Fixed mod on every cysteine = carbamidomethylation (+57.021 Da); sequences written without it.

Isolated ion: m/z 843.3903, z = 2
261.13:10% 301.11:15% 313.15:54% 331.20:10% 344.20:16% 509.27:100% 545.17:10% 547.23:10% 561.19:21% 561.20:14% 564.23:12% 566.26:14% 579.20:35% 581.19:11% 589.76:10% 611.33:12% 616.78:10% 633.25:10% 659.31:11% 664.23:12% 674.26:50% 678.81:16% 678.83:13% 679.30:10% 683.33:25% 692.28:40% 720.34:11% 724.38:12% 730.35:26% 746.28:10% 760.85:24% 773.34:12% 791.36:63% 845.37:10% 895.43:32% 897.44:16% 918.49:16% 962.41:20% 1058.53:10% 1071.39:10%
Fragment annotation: 313.15 = y2, 509.27 = y4, 895.43 = y8, 301.11 = b3, 579.20 = b5, 692.28 = b6, 791.36 = b7, 962.41 = b9, 561.19 = b5-18, 773.34 = b7-18
First choice: EGNYDLVGNNTPVFF - confident
Mods: none
Chemical formula: C77H108N18O25
Precursor mass error: -4.3 ppm
Explained intensity: 48%
Backbone bonds with an ion: 7 of 14
Organism: Akkermansia muciniphila
Precursor neutral mass: 1684.766 Da
Residues the ladder does not order: E1-N3, Y4-D5, G8-N9, N10-T11, P12-V13

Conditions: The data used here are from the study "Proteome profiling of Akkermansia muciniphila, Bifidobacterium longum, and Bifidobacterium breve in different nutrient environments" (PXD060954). The sample analysed here came from Akkermansia muciniphila ATCC BAA-835. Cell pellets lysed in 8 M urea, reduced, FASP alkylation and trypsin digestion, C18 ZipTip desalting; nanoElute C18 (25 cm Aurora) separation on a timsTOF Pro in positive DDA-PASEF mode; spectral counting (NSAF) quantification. Experimental condition: strain: ATCC BAA-835; treatment: monoculture; medium: BHI base medium; material: cell pellet; time: 24 h. Proteins were cut into peptides with trypsin. Data were collected on timsTOF Pro.